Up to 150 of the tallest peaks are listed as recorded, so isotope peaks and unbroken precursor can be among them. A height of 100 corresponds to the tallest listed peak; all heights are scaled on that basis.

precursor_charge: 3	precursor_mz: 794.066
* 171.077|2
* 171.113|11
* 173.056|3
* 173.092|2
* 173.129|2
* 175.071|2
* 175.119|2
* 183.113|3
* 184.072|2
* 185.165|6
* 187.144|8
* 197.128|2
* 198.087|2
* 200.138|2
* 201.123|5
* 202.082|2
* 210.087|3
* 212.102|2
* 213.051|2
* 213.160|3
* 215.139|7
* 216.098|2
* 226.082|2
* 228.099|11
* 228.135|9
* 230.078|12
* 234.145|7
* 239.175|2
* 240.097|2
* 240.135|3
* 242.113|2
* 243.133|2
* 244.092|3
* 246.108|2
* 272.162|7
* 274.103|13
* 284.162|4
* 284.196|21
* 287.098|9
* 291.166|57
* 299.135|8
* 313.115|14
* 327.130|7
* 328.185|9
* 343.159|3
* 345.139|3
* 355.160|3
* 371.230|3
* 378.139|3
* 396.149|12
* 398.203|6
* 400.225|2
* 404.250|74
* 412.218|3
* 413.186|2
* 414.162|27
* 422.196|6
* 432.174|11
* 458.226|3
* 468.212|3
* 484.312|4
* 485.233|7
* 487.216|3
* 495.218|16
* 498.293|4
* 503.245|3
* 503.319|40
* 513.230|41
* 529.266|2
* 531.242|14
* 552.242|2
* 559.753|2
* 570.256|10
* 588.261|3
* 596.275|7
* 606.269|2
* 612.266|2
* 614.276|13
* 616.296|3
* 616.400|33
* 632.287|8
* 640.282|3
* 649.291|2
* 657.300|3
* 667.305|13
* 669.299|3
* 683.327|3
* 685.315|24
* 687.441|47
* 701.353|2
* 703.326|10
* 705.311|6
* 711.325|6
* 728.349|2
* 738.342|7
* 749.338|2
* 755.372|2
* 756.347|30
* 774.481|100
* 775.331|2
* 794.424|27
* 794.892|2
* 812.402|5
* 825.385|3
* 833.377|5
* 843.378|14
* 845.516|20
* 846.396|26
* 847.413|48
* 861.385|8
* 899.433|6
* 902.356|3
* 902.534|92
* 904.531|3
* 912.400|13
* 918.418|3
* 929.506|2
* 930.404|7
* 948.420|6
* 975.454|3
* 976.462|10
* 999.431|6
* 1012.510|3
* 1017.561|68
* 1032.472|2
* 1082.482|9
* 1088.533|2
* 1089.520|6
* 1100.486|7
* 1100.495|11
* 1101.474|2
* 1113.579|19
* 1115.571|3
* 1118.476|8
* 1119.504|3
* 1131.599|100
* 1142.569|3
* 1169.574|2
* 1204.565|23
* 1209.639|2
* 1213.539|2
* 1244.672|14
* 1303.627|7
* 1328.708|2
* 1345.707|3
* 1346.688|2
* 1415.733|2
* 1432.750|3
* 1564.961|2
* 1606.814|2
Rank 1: DGTGTVTAASSSTLNDGASALVLGSK (confidence 99%)
Modified residues: none
Theoretical neutral mass: 2379.1765 Da
Explained intensity: 68%
Backbone bonds with an ion: 22 of 25
Precursor neutral mass: 2379.176 Da
What each peak is: y2+ 234.145; y3+ 291.166; y4+ 404.250; y5+ 503.319; y6+ 616.400; y7+ 687.441; y8+ 774.481; y9+ 845.516; y10+ 902.534; y11+ 1017.561; y12+ 1131.599; y13+ 1244.672; y14+ 1345.707; y15+ 1432.750; y17+ 1606.814; b2+ 173.056; b3+ 274.103; b5+ 432.174; b6+ 531.242; b7+ 632.287; b8+ 703.326; b10+ 861.385; b11+ 948.420; y12-H2O+ 1113.579; y14-NH3+ 1328.708; y15-NH3+ 1415.733; b4-H2O+ 313.115; b5-H2O+ 414.162; b6-H2O+ 513.230; b7-H2O+ 614.276; b8-H2O+ 685.315; b9-H2O+ 756.347; b10-H2O+ 843.378; b11-H2O+ 930.404; b13-H2O+ 1118.476; a3+ 246.108; a6+ 503.245; int LG 171.113; int TA 173.092; int TV-CO 173.129; int SS 175.071; int TV-H2O 183.113; int LV-CO 185.165; int TL-CO 187.144; int TL-H2O 197.128; int GTG-H2O 198.087; int LN-CO 200.138; int TV 201.123; int ND-CO 202.082; int LV 213.160; int TL 215.139; int GTG 216.098; int LN 228.135; int ND 230.078; int DGA 244.092; int VTA 272.162; int ALV 284.196; int NDG 287.098; int LND 343.159; int SALV 371.230

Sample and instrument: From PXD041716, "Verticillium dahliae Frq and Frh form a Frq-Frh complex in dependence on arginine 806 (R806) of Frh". The biological source of the sample is Verticillium dahliae JR2. Recorded for this sample: strain: JR2; material: mycelium; medium: simulated xylem medium; time: 2 days; extract: GFP pull-down eluate. The proteins underwent trypsin digestion. Instrument used: Q Exactive HF. Peaks come from MaxQuant's processed lists, in which most multiply charged fragments are given as 1+.